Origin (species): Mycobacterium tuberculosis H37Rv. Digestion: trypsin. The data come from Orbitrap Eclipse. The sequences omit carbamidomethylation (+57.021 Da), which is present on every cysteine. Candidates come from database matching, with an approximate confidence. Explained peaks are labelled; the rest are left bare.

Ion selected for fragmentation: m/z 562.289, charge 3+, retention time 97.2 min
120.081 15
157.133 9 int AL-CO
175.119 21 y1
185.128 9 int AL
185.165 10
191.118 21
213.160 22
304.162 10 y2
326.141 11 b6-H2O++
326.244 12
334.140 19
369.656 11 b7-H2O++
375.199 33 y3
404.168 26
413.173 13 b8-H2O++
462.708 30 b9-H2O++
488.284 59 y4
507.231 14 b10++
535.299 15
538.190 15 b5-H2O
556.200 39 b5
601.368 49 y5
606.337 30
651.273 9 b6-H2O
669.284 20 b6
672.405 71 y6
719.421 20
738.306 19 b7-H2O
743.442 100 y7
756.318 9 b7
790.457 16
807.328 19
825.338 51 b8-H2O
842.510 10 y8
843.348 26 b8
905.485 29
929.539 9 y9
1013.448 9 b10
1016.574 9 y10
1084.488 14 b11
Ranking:
#1 HSDDTLSSVAALIAER [99%]
Molecular formula: C70H117N21O27
Calculated monoisotopic mass: 1683.8428 Da
Explained intensity: 73%
Backbone bonds with an ion: 11 of 15
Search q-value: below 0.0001
Protein match: Histidinol-phosphate aminotransferase (hisC, P9WML7)
Species: Mycobacterium tuberculosis
Measured neutral mass: 1683.845 Da
Residues whose order the peaks leave open: H1-T5